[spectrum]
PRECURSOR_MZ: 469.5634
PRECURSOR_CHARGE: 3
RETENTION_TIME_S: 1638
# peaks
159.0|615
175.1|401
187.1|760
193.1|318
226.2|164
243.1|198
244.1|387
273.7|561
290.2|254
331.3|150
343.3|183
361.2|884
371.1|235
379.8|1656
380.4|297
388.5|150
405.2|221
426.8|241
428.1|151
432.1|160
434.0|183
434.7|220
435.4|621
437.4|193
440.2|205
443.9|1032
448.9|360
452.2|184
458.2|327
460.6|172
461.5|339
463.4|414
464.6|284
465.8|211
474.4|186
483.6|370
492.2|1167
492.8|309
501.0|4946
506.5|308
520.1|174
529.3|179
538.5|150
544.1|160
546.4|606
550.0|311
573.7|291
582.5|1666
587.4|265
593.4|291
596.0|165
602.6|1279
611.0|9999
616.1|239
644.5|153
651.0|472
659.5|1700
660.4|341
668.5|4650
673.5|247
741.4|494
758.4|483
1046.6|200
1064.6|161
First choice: ADGYNQPDSKRR - 99%
Molecular formula: C57H91N21O21 | Monoisotopic mass: 1405.6698 Da | Share of listed intensity explained: 72% | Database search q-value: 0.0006 | Neutral mass: 1405.668 Da | Stretches of unproven order: P7-D8, S9-R11
Assignments: {"y1": 175.1, "y4": 546.4, "y4++": 273.7, "y6": 758.4, "y6++": 379.8, "y7++": 443.9, "y8++": 501.0, "y9++": 582.5, "y10++": 611.0, "y11++": 668.5, "b2": 187.1, "b3": 244.1, "y6-NH3": 741.4, "y10-NH3++": 602.6, "y11-H2O++": 659.5, "a2": 159.0, "y8-H2O++ or y8-NH3++": 492.2}

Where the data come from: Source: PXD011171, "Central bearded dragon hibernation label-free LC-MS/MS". The sample originates from Pogona vitticeps. The proteins had been digested by trypsin. The mass spectrometer was Orbitrap Fusion Lumos. Fragment m/z values are accurate only to about 0.5.